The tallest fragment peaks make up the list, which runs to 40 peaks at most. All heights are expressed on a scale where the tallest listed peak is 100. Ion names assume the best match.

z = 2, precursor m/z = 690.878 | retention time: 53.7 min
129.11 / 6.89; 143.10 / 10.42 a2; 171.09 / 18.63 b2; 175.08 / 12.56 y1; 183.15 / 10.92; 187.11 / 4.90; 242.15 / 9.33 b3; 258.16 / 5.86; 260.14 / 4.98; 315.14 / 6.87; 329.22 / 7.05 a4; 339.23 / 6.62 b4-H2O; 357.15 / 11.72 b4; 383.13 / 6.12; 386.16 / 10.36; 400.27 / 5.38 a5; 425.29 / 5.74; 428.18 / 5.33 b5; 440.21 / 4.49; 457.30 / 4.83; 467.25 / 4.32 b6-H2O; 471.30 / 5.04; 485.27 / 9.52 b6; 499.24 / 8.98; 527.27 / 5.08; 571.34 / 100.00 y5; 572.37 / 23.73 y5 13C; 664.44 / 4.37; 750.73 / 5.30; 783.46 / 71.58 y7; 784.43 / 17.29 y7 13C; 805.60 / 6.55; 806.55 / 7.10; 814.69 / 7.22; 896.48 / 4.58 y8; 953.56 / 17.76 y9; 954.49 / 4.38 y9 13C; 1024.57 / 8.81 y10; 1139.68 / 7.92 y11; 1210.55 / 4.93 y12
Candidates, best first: {"VAADAGIPDPTVVR": 0.99}
Calculated monoisotopic mass: 1379.7409 Da | Intensity explained: 75% | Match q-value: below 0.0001 | From protein: 6,7-dimethyl-8-ribityllumazine synthase (ribH, I7FD83) | Position in protein: 41-54 | Stretches of unproven order: V1-A2, P8-D9, P10-V13

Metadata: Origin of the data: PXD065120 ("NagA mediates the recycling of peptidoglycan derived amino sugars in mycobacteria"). This sample is of Mycolicibacterium smegmatis origin. Sample details: material: whole cells; medium: Middlebrook 7H9; time: mid-exponential phase (OD600 0.8); genotype: nagA deletion mutant. Protein cleavage by trypsin. These spectra were measured on Orbitrap Fusion. Low-resolution MS/MS; allow 0.5 m/z on fragment masses.